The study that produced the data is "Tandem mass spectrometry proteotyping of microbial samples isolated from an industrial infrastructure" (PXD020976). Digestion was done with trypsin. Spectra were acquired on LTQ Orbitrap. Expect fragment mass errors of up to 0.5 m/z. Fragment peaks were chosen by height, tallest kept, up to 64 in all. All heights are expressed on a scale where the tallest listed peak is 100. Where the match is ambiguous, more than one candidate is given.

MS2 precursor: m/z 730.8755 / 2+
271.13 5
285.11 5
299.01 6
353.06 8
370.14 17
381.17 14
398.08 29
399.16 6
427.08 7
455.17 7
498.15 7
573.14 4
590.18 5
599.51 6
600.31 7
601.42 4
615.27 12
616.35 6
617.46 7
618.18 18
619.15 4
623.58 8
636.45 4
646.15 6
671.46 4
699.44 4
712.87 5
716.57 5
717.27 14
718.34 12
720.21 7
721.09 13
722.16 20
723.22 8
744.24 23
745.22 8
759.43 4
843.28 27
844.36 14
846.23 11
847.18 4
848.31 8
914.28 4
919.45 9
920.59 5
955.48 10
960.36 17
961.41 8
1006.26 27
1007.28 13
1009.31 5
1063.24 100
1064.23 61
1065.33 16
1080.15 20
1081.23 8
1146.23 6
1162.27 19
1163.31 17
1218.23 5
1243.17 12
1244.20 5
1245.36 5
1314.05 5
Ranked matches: {"LGGAVGYVEYAYAK": "99%"}
Mods: none
Monoisotopic mass: 1459.7347 Da
Bonds covered: 8 of 13
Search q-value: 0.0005
Neutral mass: 1459.736 Da
Residues the ladder does not order: L1-A4, Y12-K14
Explained peaks: a4 = 271.13, b4 = 299.01, a5 = 370.14, y3 = 381.17, b5 = 398.08, b5 M+1 = 399.16, a6 = 427.08, b6 = 455.17, a7 = 590.18, b7-H2O = 600.31, y5 = 615.27, y5 M+1 = 616.35, b7 = 618.18, b7 M+1 = 619.15, b8 = 717.27, y6 = 744.24, y6 M+1 = 745.22, y7 = 843.28, y7 M+1 = 844.36, b9 = 846.23, b9 M+1 = 847.18, y8 = 1006.26, y8 M+1 = 1007.28, b10 = 1009.31, y9 = 1063.24, y9 M+1 = 1064.23, b11 = 1080.15, b11 M+1 = 1081.23, y10 = 1162.27, y10 M+1 = 1163.31